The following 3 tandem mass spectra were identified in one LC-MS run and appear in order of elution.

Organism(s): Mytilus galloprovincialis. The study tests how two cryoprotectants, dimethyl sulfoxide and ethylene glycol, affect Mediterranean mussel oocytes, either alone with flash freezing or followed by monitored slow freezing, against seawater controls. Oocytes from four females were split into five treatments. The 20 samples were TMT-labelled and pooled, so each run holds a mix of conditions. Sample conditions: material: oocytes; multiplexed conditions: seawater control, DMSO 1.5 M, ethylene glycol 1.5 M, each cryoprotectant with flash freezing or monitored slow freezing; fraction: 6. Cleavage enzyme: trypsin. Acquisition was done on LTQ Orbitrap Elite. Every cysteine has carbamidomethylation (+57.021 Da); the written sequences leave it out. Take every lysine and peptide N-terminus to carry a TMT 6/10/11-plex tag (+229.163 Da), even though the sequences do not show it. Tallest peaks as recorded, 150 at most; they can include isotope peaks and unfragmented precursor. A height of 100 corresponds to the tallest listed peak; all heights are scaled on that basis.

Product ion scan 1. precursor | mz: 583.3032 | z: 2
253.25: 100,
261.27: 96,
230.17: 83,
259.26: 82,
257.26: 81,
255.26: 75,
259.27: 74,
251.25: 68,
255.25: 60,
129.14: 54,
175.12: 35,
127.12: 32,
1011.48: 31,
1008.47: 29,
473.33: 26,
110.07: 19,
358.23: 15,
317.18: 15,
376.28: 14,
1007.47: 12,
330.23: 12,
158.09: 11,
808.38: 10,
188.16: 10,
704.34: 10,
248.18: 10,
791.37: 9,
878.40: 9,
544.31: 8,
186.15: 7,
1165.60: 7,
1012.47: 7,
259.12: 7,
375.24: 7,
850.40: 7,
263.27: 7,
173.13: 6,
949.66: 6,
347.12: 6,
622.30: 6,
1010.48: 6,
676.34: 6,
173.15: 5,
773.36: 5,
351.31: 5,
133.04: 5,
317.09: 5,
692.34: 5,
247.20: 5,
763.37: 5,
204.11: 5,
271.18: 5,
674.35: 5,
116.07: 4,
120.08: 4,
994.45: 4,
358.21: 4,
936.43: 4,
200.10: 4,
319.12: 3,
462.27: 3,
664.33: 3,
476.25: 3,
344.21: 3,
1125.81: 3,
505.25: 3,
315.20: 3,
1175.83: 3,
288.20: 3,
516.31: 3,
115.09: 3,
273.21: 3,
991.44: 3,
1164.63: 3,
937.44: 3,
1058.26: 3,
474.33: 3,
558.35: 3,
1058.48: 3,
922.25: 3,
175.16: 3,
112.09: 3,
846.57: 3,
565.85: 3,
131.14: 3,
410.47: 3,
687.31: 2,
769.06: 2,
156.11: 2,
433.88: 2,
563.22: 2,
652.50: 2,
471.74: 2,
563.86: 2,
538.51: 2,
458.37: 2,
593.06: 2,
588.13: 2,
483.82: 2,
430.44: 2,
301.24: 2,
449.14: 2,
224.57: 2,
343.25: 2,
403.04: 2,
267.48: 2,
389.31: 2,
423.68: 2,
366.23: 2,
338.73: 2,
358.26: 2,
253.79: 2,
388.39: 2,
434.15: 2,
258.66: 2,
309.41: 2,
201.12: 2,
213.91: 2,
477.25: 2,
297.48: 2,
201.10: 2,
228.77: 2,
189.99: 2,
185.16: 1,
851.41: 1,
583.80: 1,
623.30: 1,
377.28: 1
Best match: QWCSSLR
Reliability: 90%
Marked peaks: 112.09 is imm R-17 | 127.12 is reporter | 129.14 is reporter | 131.14 is reporter | 133.04 is imm C(cam) | 158.09 is y1-17 | 175.12 is y1 | 230.17 is cleaved tag | 271.18 is y2-17 | 288.20 is y2 | 330.23 is a1 | 358.21 is y3-17 | 358.23 is b1 | 375.24 is y3 | 462.27 is y4 | 516.31 is a2 | 544.31 is b2 | 622.30 is y5 | 623.30 is y5+i | 676.34 is a3 | 687.31 is b3-17 | 704.34 is b3 | 763.37 is a4 | 773.36 is b4-18 | 791.37 is b4 | 808.38 is y6 | 850.40 is a5 | 851.41 is a5+i | 878.40 is b5 | 1165.60 is precursor

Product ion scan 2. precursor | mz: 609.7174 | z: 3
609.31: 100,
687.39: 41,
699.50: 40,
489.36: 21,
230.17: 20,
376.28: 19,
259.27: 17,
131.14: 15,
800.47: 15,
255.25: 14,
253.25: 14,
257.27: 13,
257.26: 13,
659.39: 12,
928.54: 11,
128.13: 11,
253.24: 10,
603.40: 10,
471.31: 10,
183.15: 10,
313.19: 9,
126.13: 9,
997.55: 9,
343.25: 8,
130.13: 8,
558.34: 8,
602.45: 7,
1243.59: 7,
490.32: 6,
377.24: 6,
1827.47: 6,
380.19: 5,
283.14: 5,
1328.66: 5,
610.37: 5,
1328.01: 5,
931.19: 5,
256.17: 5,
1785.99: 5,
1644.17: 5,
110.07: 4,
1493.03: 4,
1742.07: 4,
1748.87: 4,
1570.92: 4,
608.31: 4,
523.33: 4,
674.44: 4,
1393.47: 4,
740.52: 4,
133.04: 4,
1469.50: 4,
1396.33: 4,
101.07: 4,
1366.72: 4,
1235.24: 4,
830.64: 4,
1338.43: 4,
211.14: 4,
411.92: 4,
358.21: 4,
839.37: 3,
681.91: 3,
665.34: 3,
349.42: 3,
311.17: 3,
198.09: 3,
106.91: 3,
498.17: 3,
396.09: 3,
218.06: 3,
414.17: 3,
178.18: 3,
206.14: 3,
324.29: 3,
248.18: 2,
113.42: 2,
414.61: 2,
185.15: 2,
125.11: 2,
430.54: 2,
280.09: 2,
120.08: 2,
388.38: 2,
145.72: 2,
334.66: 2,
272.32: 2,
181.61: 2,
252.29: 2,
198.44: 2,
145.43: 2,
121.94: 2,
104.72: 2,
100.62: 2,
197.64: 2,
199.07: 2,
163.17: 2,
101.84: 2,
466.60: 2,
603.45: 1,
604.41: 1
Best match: IQSEIQSLPLIK
Reliability: 99%
Marked peaks: 101.07 is imm Q | 126.13 is reporter | 128.13 is reporter | 130.13 is reporter | 131.14 is reporter | 230.17 is cleaved tag | 343.25 is b1 | 376.28 is y1 | 471.31 is b2 | 489.36 is y2 | 558.34 is b3 | 602.45 is y3 | 603.45 is y3+i | 659.39 is a4 | 687.39 is b4 | 699.50 is y4 | 800.47 is b5 | 928.54 is b6 | 997.55 is b7-18

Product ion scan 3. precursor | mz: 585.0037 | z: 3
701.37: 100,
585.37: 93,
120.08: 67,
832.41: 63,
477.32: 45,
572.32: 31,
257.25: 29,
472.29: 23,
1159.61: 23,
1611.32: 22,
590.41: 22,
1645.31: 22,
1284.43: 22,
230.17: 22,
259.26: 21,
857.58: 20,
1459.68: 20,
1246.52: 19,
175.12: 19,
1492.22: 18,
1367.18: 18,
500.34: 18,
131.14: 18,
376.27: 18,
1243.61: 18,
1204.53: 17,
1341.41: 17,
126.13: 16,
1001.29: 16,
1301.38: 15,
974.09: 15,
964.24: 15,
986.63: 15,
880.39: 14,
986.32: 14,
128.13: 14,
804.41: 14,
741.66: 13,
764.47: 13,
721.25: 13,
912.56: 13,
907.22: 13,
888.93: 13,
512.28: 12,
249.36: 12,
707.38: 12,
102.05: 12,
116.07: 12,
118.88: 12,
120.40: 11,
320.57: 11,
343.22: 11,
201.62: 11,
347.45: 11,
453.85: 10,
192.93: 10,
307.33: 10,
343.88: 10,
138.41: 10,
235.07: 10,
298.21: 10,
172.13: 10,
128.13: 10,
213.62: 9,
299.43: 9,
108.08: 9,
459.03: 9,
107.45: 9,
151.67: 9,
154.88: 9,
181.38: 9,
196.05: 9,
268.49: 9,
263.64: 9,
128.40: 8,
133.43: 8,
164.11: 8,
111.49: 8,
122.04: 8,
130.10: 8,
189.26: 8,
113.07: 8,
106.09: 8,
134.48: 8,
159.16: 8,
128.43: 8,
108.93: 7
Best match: NVEEMFLAITK
Reliability: 98%
Marked peaks: 102.05 is imm E | 120.08 is imm F | 126.13 is reporter | 128.13 is reporter | 128.13 is reporter | 131.14 is reporter | 230.17 is cleaved tag | 376.27 is y1 | 477.32 is y2 | 572.32 is b3 | 590.41 is y3 | 701.37 is b4 | 804.41 is a5 | 832.41 is b5